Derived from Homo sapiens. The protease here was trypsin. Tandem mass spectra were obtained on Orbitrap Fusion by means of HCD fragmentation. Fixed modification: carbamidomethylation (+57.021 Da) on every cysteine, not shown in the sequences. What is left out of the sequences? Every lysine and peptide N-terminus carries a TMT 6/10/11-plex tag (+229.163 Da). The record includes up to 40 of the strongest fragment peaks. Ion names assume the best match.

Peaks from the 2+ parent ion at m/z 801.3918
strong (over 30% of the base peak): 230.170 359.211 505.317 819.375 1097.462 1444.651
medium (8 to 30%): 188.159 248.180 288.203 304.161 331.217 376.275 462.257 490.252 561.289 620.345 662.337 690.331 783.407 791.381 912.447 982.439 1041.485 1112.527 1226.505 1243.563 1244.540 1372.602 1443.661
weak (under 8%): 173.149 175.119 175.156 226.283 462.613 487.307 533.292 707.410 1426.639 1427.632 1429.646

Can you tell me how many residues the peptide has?
9 amino acid residues.

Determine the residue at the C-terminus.
K, that is, lysine.

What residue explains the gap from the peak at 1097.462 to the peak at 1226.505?
The distance between the peaks is 129.043, which fits the residue mass of glutamate (E), 129.043.

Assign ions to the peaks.
230.170 = tag ion, 331.217 = a1, 359.211 = b1, 376.275 = y1, 462.257 = a2, 487.307 = y2-H2O, 490.252 = b2, 505.317 = y2, 533.292 = a3, 561.289 = b3, 620.345 = y3, 662.337 = a4, 690.331 = b4, 783.407 = y4, 791.381 = a5, 819.375 = b5, 912.447 = y5, 982.439 = b6, 1041.485 = y6, 1097.462 = b7, 1112.527 = y7, 1226.505 = b8, 1243.563 = y8

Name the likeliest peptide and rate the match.
EMAEEYDEK
Match probability: 0.99

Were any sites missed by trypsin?
Missed cleavages: none.

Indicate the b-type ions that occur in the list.
b1, b2, b3, b4, b5, b6, b7 and b8.

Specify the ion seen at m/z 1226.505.
The signal at m/z 1226.505 is annotated b8: the first 8 residues (EMAEEYDE), charge 1+.

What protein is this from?
Protein DPCD (DPCD, Q9BVM2), residues 35 to 43.